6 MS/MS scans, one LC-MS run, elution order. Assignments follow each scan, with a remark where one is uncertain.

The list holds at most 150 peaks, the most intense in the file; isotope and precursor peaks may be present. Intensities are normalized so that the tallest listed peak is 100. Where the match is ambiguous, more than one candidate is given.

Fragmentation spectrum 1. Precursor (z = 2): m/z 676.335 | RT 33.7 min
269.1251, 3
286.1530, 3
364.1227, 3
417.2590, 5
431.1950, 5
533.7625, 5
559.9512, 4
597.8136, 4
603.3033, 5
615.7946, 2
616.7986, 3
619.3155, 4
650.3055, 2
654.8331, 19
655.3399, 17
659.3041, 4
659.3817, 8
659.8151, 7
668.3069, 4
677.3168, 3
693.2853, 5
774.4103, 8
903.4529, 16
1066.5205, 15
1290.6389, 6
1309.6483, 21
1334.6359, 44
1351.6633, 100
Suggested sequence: unknown
Neutral mass: 1350.655 Da

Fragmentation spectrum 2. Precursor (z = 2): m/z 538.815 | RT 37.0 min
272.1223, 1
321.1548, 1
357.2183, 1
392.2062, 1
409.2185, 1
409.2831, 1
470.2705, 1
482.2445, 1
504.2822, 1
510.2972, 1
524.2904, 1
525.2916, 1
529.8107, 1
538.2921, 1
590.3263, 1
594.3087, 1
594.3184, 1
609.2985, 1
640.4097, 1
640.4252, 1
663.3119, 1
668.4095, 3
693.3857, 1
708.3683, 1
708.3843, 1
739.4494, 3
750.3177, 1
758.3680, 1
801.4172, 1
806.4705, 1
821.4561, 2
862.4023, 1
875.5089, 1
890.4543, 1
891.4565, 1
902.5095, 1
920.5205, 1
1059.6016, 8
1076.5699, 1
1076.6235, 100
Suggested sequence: RVIVAEAYR (0.85)
Modified residues: none
Molecular formula: C48H81N15O13
Neutral mass: 1075.615 Da
Assignments:
y3 409.2185
y5 609.2985
y6 708.3683
y7 821.4561
y8 920.5205
b6 668.4095
b7 739.4494
b8 902.5095
y2-NH3 321.1548
a6 640.4097
prec-H2O(2+) 529.8107
prec 1076.6235

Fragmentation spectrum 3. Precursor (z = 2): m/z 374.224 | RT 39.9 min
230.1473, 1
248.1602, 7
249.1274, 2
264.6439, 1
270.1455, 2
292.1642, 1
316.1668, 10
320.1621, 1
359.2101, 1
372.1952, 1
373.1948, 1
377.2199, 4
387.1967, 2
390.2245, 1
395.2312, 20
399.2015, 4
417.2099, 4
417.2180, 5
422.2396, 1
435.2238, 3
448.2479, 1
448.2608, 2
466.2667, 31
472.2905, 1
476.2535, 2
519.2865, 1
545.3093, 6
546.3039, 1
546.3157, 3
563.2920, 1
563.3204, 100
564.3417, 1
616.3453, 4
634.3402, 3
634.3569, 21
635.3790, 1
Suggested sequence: LAPAFTK (0.95)
Modified residues: none
Molecular formula: C36H58N8O9
Neutral mass: 746.433 Da
Assignments:
y2 248.1602
y3 395.2312
y4 466.2667
y5 563.3204
y6 634.3569
y2-H2O 230.1473
y3-H2O 377.2199
y4-H2O 448.2608
y5-H2O 545.3093
y6-H2O 616.3453
int(PAF) 316.1668
int(AFT) 320.1621
y5-H2O isotope 546.3157

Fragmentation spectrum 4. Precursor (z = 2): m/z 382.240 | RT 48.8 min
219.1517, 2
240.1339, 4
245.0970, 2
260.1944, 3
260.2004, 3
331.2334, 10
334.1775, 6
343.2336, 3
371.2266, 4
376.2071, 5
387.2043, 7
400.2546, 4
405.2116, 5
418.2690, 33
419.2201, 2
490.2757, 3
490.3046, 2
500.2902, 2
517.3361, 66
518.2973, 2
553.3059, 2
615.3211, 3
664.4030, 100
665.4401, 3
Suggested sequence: VFVSALK (0.95)
Modified residues: none
Molecular formula: C37H62N8O9
Neutral mass: 762.465 Da
Assignments:
y2 260.1944
y3 331.2334
y4 418.2690
y5 517.3361
y6 664.4030
y4-H2O 400.2546
a2 219.1517
int(FVS) 334.1775
int(VSAL) 371.2266
int(FVSA) 405.2116

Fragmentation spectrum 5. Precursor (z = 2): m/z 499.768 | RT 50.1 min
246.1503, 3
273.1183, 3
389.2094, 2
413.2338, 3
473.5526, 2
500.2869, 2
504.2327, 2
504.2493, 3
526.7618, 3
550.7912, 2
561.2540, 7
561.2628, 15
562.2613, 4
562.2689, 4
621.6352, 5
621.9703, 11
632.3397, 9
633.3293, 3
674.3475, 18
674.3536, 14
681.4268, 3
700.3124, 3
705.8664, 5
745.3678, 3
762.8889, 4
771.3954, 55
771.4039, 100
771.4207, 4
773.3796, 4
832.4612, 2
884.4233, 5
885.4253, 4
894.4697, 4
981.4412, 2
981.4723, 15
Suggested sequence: NLPLGDVDR (0.95)
Modified residues: none
Molecular formula: C42H71N13O15
Neutral mass: 997.521 Da
Assignments:
y3 389.2094
y4 504.2493
y5 561.2628
y6 674.3475
y7 771.3954
y2-NH3 273.1183
y5 isotope 562.2613
y5 isotope 562.2689

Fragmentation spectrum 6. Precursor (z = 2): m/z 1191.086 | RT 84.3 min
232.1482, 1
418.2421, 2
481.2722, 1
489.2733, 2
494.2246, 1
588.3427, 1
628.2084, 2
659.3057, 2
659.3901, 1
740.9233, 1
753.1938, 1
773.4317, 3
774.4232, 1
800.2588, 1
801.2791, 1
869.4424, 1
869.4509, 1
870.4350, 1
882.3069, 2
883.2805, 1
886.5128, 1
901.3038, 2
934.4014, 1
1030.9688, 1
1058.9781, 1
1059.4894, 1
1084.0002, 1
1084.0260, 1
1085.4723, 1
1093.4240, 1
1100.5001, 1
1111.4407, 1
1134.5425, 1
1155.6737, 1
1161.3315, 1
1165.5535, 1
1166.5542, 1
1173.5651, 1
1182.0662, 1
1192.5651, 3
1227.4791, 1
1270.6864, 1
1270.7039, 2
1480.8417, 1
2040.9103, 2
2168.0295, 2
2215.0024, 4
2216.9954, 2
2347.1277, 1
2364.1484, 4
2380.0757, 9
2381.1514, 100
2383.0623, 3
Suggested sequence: no peptide assigned
Neutral mass: 2380.157 Da

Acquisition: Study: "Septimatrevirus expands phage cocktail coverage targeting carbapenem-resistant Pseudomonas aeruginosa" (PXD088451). Proteins extracted in SDT buffer at 95°C, FASP digestion with trypsin, peptides extracted with formic acid/acetonitrile into PEG-preloaded vials; nanoLC (RSLC, 2-column, 108 min) DDA on timsTOF HT. For digestion, trypsin was used. Data were collected on timsTOF HT.